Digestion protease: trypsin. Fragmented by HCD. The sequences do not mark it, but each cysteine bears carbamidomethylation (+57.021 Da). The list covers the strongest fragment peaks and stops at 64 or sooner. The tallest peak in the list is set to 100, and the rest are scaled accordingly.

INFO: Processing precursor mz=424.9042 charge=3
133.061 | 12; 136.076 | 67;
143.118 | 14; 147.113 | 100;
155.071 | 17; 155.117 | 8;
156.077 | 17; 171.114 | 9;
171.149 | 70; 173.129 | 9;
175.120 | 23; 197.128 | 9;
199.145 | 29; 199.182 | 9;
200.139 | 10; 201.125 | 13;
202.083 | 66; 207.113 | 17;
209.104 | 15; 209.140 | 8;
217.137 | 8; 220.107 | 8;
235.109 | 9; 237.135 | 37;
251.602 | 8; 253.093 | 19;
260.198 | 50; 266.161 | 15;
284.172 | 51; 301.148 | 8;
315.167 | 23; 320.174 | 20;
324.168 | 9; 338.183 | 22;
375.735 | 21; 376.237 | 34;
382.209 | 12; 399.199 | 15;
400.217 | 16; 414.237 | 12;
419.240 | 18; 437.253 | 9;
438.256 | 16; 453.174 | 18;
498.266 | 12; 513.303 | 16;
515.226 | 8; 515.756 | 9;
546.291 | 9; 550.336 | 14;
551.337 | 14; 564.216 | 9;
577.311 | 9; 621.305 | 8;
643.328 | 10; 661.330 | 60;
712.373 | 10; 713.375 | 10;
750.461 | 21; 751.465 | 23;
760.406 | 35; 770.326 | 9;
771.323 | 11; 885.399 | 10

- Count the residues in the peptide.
  The peptide has 11 residues.

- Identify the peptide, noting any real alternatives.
  VVSNIVYVDHK
Estimated probability: 99%
Also possible: none found

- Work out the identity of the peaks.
  147.113 y(1); 284.172 y(2); 399.199 y(3); 498.266 y(4); 661.330 y(5); 760.406 y(6); 199.145 b(2); 400.217 b(4); 513.303 b(5); 266.161 y(2)-H2O; 643.328 y(5)-H2O; 382.209 b(4)-H2O; 171.149 a(2); 301.148 int. VSN; 315.167 int. SNI; 414.237 int. VSNI; 515.226 int. YVDH; 136.076 Y immonium

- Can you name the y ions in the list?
  y1, y2, y3, y4, y5 and y6.

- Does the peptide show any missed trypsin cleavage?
  No site was missed.

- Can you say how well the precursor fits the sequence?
  Calc. m/z 424.9031, error +2.7 ppm.

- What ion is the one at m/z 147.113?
  Peak at m/z 147.113, assigned y(1): the last residue (K), charge 1+.